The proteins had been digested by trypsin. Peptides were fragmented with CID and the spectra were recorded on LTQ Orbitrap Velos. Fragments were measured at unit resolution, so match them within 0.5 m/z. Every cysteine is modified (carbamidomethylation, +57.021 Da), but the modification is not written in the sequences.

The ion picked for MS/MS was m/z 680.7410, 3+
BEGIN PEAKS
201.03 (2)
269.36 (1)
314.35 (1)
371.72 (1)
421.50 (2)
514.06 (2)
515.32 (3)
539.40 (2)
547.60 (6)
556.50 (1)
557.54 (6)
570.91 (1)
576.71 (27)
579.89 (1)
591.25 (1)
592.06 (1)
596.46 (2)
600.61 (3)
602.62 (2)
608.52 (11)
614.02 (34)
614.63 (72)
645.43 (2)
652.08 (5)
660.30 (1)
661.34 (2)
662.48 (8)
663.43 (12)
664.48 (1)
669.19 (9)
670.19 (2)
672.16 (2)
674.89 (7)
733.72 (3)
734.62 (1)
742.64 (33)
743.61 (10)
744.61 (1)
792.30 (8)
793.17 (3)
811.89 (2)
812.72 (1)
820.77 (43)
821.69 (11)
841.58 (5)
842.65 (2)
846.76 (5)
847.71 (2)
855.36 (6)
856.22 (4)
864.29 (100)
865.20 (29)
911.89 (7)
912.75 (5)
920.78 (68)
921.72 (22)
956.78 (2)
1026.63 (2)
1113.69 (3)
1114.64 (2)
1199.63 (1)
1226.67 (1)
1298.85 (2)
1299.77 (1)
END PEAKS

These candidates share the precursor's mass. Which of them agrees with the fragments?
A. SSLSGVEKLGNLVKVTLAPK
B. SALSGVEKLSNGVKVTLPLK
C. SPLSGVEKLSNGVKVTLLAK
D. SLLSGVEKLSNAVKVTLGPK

D. Ion matches (b and y): 3 for A, 6 for B, 4 for C and 22 for D.

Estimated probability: 99%
Matched peaks:
- 515.32: y5
- 614.63: y6 +V
- 742.64: y7 +K
- 841.58: y8 +V
- 514.06: y10++ +NA
- 1113.69: y11 +S
- 614.02: y12++ +L
- 792.30: y15++ +VEK
- 820.77: y16++ +G
- 547.60: y16+++
- 864.29: y17++ +S
- 576.71: y17+++
- 920.78: y18++ +L
- 652.08: y19+++ +L
- 600.61: b12++
- 669.19: y13-H2O++
- 733.72: y14-H2O++
- 855.36: y17-H2O++
- 911.89: y18-H2O++
- 608.52: y18-H2O+++ or y18-NH3+++
- 674.89: parent-H2O+++
- 743.61: y7 isotope
- 842.65: y8 isotope
- 1114.64: y11 isotope